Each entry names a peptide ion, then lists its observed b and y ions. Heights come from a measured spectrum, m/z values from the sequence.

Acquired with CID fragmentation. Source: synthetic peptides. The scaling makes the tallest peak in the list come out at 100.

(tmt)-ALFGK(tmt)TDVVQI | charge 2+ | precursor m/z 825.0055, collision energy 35
301.2073 4 b1+
414.2914 6 b2+
488.3232 3 b5++
538.8470 3 b6++
561.3598 5 b3+
596.3605 100 b7++
618.3813 1 b4+
645.8947 39 b8++
695.4290 67 b9++
759.4583 96 b10++
975.6392 2 b5+
1031.6299 1 y7+
1076.6869 1 b6+
1088.6512 7 y8+
1191.7137 3 b7+
1235.7197 5 y9+
1290.7822 4 b8+
1348.8037 4 y10+
1389.8506 6 b9+

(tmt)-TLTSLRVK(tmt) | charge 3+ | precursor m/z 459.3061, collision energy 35
238.1757 2 y2++
331.2179 8 b1+
372.7683 7 y4++
376.2757 67 y1+
416.2843 11 y5++
444.3019 100 b2+
451.2870 57 b6++
466.8082 5 y6++
475.3441 57 y2+
500.8213 13 b7++
523.3502 11 y7++
545.3496 18 b3+
631.4453 2 y3+
632.3817 33 b4+
744.5293 2 y4+
745.4657 11 b5+

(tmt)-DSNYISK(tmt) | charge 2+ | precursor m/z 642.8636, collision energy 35
345.1971 62 b1+
370.2312 1 y4++
376.2757 65 y1+
427.2527 1 y5++
432.2292 21 b2+
463.3078 100 y2+
470.7687 16 y6++
546.2721 59 b3+
576.3918 71 y3+
709.3354 78 b4+
739.4551 46 y4+
822.4195 66 b5+
853.4981 31 y5+
909.4515 30 b6+
940.5301 78 y6+

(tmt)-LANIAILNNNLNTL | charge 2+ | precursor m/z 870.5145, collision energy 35
343.2543 4 b1+
347.1925 4 y3+
414.2914 6 b2+
460.2766 2 y4+
528.3343 7 b3+
574.3195 4 y5+
641.4184 22 b4+
688.3624 9 y6+
712.4555 31 b5+
802.4053 28 y7+
825.5396 100 b6+
915.4894 56 y8+
938.6236 59 b7+
1028.5735 17 y9+
1052.6665 19 b8+
1099.6106 11 y10+
1166.7095 9 b9+
1212.6947 4 y11+
1280.7524 7 b10+
1326.7375 2 y12+
1393.8364 30 b11+
1397.7747 4 y13+
1507.8794 2 b12+

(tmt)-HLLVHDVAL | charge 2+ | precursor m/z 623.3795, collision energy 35
367.2291 1 b1+
415.2659 8 b5++
472.7794 73 b6++
480.3132 2 b2+
522.3136 85 b7++
554.2933 7 y5+
557.8322 100 b8++
593.3973 8 b3+
653.3617 2 y6+
692.4656 17 b4+
829.5246 3 b5+
944.5515 1 b6+

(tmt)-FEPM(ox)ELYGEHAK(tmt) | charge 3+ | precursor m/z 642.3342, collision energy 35
292.6895 49 y3++
357.2108 6 y4++
376.2757 97 y1+
377.2386 21 b1+
385.7216 32 y5++
447.3128 100 y2+
467.2532 39 y6++
506.2812 50 b2+
523.7952 44 y7++
584.3718 72 y3+
588.3165 14 y8++
603.3340 16 b3+
661.8342 9 y9++
710.3606 41 y10++
713.4144 11 y4+
739.8448 72 b10++
750.3694 9 b4+
770.4358 56 y5+
775.3633 54 b11++
879.4120 39 b5+
933.4991 18 y6+
992.4960 26 b6+
1046.5833 3 y7+
1155.5593 11 b7+
1212.5808 6 b8+
1341.6234 17 b9+

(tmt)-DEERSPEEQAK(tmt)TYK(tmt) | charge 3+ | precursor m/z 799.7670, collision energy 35
345.1971 36 b1+
376.2757 25 y1+
380.1954 8 b4++
423.7114 6 b5++
472.2378 3 b6++
474.2397 25 b2+
499.3260 17 y4++
534.8445 22 y5++
536.7590 25 b7++
539.3391 28 y2+
598.8738 100 y6++
601.2803 28 b8++
603.2823 33 b3+
640.3867 42 y3+
663.3951 64 y7++
665.3096 28 b9++
700.8282 11 b10++
727.9164 19 y8++
759.3834 28 b4+
776.4427 78 y9++
819.9588 50 y10++
846.4155 11 b5+
879.4572 39 b11++
898.0093 44 y11++
929.9810 14 b12++
943.4683 11 b6+
962.5306 72 y12++
997.6447 33 y4+
1011.5126 28 b13++
1027.0519 64 y13++
1068.6818 14 y5+
1072.5109 44 b7+
1196.7404 22 y6+
1201.5535 31 b8+
1325.7830 11 y7+
1329.6121 6 b9+
1400.6492 6 b10+
1551.8783 6 y9+
1638.9103 3 y10+

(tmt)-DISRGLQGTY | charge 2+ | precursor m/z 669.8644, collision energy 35
283.1288 6 y2+
340.1503 2 y3+
345.1971 49 b1+
379.7216 5 b5++
397.7114 1 y7++
436.2636 10 b6++
441.2274 1 y8++
458.2812 16 b2+
468.2089 5 y4+
497.7694 7 y9++
500.2929 32 b7++
528.8036 34 b8++
545.3132 10 b3+
579.3275 100 b9++
581.2930 4 y5+
638.3144 28 y6+
701.4144 12 b4+
758.4358 5 b5+
794.4155 6 y7+
871.5199 8 b6+
881.4476 22 y8+
994.5316 61 y9+
999.5784 8 b7+
1056.6000 5 b8+
1157.6476 2 b9+

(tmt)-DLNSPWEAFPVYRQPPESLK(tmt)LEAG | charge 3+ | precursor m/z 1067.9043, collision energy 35
345.1971 20 b1+
430.2762 6 y6++
458.2812 12 b2+
572.3242 30 b3+
635.3662 8 y10++
659.3562 37 b4+
746.4610 12 y5+
756.4089 3 b5+
777.4460 6 y12++
858.9777 9 y13++
859.5450 11 y6+
902.9647 39 b13++
908.5120 3 y14++
942.4882 14 b6+
946.5771 31 y7+
957.0383 67 y15++
966.9939 28 b14++
1015.5203 3 b15++
1030.5725 31 y16++
1071.5309 19 b7+
1075.6196 2 y8+
1128.5680 31 b17++
1130.6124 12 y18++
1142.5680 31 b8+
1172.0840 3 b18++
1172.6724 19 y9+
1223.6521 9 y19++
1228.6260 8 b19++
1269.7252 64 y10+
1272.1785 100 y20++
1289.6364 39 b9+
1315.6945 39 y21++
1372.7159 33 y22++
1386.6891 3 b10+
1397.7838 8 y11+
1429.2579 44 y23++
1485.7576 12 b11+
1553.8849 3 y12+
1648.8209 3 b12+
1716.9482 3 y13+
1913.0693 11 y15+
1932.9806 3 b14+

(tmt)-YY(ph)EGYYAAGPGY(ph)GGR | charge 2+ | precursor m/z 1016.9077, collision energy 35
289.1619 1 y3+
372.1472 3 y7++
393.2336 7 b1+
443.1844 1 y9++
532.1915 6 y4+
589.2130 12 y5+
606.2477 9 y11++
634.7584 3 y12++
636.2632 12 b2+
686.2657 38 y6+
699.2797 3 y13++
743.2872 64 y7+
765.3058 32 b3+
814.3243 54 y8+
820.7946 4 y14++
822.3273 12 b4+
885.3615 43 y9+
985.3906 100 b5+
1048.4248 26 y10+
1148.4539 44 b6+
1211.4882 15 y11+
1219.4910 54 b7+
1268.5095 41 y12+
1290.5282 59 b8+
1347.5496 29 b9+
1397.5521 5 y13+
1444.6024 3 b10+
1501.6238 3 b11+
1640.5818 7 y14+
1744.6534 9 b12+
1801.6749 2 b13+
1858.6964 17 b14+

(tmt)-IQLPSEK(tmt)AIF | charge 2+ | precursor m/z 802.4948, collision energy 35
343.2543 23 b1+
471.3128 53 b2+
584.3969 38 b3+
627.8947 22 b7++
631.3713 1 y9++
663.4133 83 b8++
681.4497 2 b4+
707.4653 15 y4+
719.9553 100 b9++
768.4817 2 b5+
836.5079 3 y5+
897.5243 11 b6+
923.5400 4 y6+
1020.5927 82 y7+
1133.6768 18 y8+
1261.7354 21 y9+

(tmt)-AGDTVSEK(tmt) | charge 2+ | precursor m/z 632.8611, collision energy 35
301.2073 14 b1+
358.2288 8 b2+
376.2757 40 y1+
396.7369 1 y5++
473.2557 100 b3+
482.7611 2 y7++
505.3183 10 y2+
574.3034 24 b4+
592.3503 25 y3+
673.3718 15 b5+
691.4188 8 y4+
760.4039 10 b6+
792.4664 95 y5+
889.4465 24 b7+
907.4934 11 y6+
964.5148 19 y7+

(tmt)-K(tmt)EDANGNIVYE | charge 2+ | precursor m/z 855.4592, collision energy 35
311.1237 3 y2+
508.7925 3 b5++
537.3032 2 b6++
587.4281 3 b1+
594.3246 66 b7++
637.3192 21 y5+
650.8667 77 b8++
700.4009 100 b9++
716.4707 4 b2+
781.9326 60 b10++
831.4976 18 b3+
879.4207 3 y8+
902.5347 2 b4+
1016.5777 3 b5+
1073.5991 1 b6+
1187.6421 4 b7+
1300.7262 4 b8+
1399.7946 4 b9+

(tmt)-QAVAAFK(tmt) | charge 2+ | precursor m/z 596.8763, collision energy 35
358.2288 53 b1+
376.2757 50 y1+
429.2659 65 b2+
523.3442 44 y2+
528.3343 88 b3+
599.3714 8 b4+
665.4184 100 y4+
670.4086 33 b5+
764.4868 50 y5+
817.4769 26 b6+
835.5239 80 y6+